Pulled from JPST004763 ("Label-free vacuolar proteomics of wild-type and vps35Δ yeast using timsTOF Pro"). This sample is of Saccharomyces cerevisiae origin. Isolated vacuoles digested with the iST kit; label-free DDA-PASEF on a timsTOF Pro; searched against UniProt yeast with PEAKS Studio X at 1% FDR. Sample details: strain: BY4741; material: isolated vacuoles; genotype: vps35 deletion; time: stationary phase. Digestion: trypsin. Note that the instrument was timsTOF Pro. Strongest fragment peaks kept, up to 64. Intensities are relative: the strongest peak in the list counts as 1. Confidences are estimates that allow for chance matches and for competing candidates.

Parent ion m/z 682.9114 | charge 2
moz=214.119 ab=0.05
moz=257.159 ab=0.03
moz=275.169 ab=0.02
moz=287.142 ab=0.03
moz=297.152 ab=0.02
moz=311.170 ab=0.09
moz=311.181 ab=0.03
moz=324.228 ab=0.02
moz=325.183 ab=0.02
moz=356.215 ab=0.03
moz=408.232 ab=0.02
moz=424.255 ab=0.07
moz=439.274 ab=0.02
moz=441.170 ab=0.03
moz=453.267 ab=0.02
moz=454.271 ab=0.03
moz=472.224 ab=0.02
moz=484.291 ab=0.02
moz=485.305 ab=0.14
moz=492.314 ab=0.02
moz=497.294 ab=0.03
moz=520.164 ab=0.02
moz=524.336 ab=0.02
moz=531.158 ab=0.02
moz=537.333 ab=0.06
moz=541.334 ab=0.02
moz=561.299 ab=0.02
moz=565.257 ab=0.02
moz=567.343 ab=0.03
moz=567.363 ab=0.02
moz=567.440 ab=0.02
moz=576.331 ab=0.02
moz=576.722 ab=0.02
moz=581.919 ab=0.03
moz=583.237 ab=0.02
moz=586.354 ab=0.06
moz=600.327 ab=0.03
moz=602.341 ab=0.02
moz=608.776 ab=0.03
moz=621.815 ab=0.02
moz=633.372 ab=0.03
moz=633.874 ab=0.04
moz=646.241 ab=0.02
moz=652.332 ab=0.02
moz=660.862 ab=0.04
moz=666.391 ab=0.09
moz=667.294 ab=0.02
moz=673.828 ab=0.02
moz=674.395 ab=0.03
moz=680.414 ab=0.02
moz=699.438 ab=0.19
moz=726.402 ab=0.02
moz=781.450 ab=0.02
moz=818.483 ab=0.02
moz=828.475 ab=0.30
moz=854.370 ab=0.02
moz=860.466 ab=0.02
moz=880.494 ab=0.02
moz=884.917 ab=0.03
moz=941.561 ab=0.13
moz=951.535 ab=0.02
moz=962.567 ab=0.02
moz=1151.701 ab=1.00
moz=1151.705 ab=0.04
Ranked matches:
* VNPLIELTPIQK, very high, 99%
Formula: C63H109N15O18 | Theoretical neutral mass: 1363.8075 Da | Error: +0.5 ppm | Explained intensity: 42% | Cleavages seen: 9 of 11 | Neutral mass: 1363.808 Da
Annotated peaks: 214.119: b2, 257.159: y2-H2O, 275.169: y2, 311.170: b3, 324.228: internal-PLI, 356.215: internal-LIE, 424.255: b4, 453.267: internal-PLIE, 485.305: y4, 537.333: b5, 567.343: y10-H2O^2, 586.354: y5, 633.372: y11^2, 633.874: y11^2+i, 666.391: b6, 674.395: precursor-NH3^2, 699.438: y6, 828.475: y7, 941.561: y8, 1151.705: y10